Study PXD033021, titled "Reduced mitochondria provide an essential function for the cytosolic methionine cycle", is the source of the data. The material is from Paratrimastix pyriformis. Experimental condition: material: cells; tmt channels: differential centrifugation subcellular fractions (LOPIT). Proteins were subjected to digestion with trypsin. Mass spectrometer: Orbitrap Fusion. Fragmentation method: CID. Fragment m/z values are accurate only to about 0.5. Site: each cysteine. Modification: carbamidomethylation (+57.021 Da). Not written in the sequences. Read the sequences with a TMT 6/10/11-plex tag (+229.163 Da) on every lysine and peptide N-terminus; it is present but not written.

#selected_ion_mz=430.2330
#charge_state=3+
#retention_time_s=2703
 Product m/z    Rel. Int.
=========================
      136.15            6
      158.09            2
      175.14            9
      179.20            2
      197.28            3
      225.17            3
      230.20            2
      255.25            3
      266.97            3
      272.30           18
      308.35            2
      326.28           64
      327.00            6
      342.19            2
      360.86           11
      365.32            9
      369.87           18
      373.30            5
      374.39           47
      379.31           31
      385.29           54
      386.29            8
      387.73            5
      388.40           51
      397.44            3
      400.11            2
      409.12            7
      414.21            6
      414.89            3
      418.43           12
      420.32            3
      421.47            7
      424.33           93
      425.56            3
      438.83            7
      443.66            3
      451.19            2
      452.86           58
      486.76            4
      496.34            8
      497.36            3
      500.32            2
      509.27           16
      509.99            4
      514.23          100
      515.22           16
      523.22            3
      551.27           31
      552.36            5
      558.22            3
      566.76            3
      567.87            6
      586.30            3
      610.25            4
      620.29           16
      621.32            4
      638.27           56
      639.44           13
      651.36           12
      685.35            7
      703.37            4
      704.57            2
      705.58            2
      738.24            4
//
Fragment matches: 175.14 is y1, 272.30 is y2, 385.29 is y3, 514.23 is y4, 651.36 is y5, 326.28 is y5++, 369.87 is y6++, 486.76 is y8++, 551.27 is b3, 638.27 is b4, 452.86 is b6++, 509.27 is b7++, 360.86 is y6-H2O++, 620.29 is b4-H2O, 379.31 is b5-H2O++, 388.40 is b5++ or b2, 424.33 is p-H2O+++, 136.15 is imm(Y), 386.29 is y3 isotope, 515.22 is y4 isotope, 552.36 is b3 isotope, 621.32 is b4-H2O isotope, 639.44 is b4 isotope
Proposed sequence: SAYSHELPR 0.99
Mods: only the fixed ones
Monoisotopic mass: 1287.6774 Da
Backbone bonds with an ion: 7 of 8
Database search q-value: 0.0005
From protein: 60S ribosomal protein L5 (PAPYR_5505, A0ABQ8UHN3)
Location: 237-245
Neutral mass: 1287.677 Da